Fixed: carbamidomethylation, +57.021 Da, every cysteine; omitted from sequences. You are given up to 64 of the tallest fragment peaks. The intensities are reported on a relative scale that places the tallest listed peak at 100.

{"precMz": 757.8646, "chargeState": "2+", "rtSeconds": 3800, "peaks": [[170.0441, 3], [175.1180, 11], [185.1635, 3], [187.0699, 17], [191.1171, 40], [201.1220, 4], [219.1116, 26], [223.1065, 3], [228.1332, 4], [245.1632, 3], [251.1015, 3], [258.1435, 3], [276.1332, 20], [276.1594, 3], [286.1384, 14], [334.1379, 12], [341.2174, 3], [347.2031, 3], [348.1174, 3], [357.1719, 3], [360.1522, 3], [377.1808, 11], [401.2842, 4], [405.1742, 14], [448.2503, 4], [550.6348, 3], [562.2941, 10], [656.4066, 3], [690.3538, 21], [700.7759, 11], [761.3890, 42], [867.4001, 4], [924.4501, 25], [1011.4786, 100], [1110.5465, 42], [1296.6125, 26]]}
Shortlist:
1. AFGEVSYAQNTATR | 0.99
Formula: C65H99N19O23
Calculated monoisotopic mass: 1513.7161 Da
Error: -1.0 ppm
What each peak is: 175.1180 y1, 187.0699 internal GE, 191.1171 a2, 219.1116 b2, 223.1065 internal SY-CO, 251.1015 internal SY, 276.1332 b3, 286.1384 internal GEV, 334.1379 internal FGE, 347.2031 y3, 377.1808 a4, 405.1742 b4, 448.2503 y4, 562.2941 y5, 690.3538 y6, 761.3890 y7, 924.4501 y8, 1011.4786 y9, 1110.5465 y10, 1296.6125 y12

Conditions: The peptides come from proteins digested with trypsin. Acquisition was done on Q Exactive.